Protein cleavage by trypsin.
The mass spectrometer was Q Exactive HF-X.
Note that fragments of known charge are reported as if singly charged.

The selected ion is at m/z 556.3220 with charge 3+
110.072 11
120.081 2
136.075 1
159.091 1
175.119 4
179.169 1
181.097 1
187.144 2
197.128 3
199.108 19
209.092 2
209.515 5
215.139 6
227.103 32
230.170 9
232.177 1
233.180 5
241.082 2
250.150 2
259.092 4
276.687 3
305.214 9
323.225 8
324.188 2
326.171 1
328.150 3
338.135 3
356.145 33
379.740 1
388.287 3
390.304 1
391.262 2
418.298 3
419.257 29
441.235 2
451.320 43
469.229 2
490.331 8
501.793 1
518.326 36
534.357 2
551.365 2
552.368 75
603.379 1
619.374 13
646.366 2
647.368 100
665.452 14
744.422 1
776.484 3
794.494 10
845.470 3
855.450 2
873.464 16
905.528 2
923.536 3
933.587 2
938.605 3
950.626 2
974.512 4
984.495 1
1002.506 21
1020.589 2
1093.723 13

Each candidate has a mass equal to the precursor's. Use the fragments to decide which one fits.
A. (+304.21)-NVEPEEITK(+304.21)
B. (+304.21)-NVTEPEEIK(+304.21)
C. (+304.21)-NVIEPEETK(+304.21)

Answer: A, (+304.21)-NVEPEEITK(+304.21).

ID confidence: near certain, 99%
Assigned peaks: 187.14 (internal IT-CO), 197.13 (internal IT-H2O), 199.11 (internal EP-CO), 209.09 (internal EP-H2O), 215.14 (internal IT), 227.10 (internal EP), 241.08 (internal EE-H2O), 259.09 (internal EE), 276.69 (y2²⁺), 305.21 (cleaved tag), 326.17 (internal VEP), 338.14 (internal EPE-H2O), 356.15 (internal EPE), 391.26 (a1), 419.26 (b1), 451.32 (y1), 469.23 (internal PEEI), 490.33 (a2), 501.79 (y6-H2O²⁺), 518.33 (b2), 534.36 (y2-H2O), 552.37 (y2), 619.37 (a3), 647.37 (b3), 665.45 (y3), 744.42 (b4), 776.48 (y4-H2O), 794.49 (y4), 845.47 (a5), 855.45 (b5-H2O), 873.46 (b5), 905.53 (y5-H2O), 923.54 (y5), 974.51 (a6), 984.50 (b6-H2O), 1002.51 (b6), 1020.59 (y6)